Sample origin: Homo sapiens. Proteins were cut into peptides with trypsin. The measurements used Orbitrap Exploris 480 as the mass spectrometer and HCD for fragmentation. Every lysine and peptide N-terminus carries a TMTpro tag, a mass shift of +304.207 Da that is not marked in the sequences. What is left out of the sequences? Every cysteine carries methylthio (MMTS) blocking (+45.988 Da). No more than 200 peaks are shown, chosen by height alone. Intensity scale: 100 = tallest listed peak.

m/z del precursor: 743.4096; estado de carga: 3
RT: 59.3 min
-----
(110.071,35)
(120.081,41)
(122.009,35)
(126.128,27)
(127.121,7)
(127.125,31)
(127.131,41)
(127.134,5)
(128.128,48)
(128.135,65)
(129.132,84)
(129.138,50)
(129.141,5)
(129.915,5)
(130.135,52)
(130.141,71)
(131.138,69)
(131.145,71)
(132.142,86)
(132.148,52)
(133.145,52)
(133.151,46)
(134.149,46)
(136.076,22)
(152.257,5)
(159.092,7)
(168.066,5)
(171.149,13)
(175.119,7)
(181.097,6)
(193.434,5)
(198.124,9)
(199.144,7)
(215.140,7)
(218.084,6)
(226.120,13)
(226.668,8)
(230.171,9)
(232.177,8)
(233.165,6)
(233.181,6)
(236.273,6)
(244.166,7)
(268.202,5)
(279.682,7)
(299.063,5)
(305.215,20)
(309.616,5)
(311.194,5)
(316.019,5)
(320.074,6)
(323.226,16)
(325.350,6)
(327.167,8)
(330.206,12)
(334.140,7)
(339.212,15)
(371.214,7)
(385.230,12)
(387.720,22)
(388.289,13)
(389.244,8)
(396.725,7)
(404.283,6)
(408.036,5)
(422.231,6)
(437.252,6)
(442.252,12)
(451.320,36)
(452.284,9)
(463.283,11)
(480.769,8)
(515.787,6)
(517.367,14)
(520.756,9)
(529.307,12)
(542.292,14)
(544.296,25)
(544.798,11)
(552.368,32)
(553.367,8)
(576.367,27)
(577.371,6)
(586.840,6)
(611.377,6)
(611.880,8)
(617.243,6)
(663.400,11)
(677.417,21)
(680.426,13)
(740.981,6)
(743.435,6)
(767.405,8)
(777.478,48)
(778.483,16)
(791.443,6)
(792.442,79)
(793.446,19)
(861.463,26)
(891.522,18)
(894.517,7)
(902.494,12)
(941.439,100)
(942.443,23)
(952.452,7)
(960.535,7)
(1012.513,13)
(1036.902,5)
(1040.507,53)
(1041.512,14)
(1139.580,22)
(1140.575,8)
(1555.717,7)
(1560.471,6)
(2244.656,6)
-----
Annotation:
mz,ion
451.320,y1 +K
552.368,y2 +T
680.426,y3 +Q
777.478,y4 +P
389.244,y4^2
891.522,y5 +N
463.283,b2 +GT
576.367,b3 +L
677.417,b4 +T
792.442,b5 +D
941.439,b6 +C
1040.507,b7 +V
1139.580,b8 +V
663.400,y3-NH3
767.405,y11-H2O^2
1012.513,a7
171.149,VV-CO internal
198.124,PQ-CO internal
199.144,VV internal
215.140,TL internal
226.120,PQ internal
327.167,PQT internal
305.215,whole tag
126.128,tag reporter
127.121,tag reporter
127.125,tag reporter
127.131,tag reporter
127.134,tag reporter
128.128,tag reporter
128.135,tag reporter
129.132,tag reporter
129.138,tag reporter
129.141,tag reporter
130.135,tag reporter
130.141,tag reporter
131.138,tag reporter
131.145,tag reporter
132.142,tag reporter
132.148,tag reporter
133.145,tag reporter
133.151,tag reporter
134.149,tag reporter
553.367,y2 13C
577.371,b3 13C
778.483,y4 13C
793.446,b5 13C
942.443,b6 13C
1041.512,b7 13C
1140.575,b8 13C
Peptide call: GTLTDCVVVVNPQTK
P(correct): 99%
Mods: only the fixed ones
Formula: C84[13C]14H168N20[15N]4O29S2
Precursor mass error: -5.9 ppm
Backbone bonds with an ion: 12 of 14
Measured neutral mass: 2227.207 Da
Peptide ends: one end was not made by the enzyme
Residues whose order the peaks leave open: G1-T2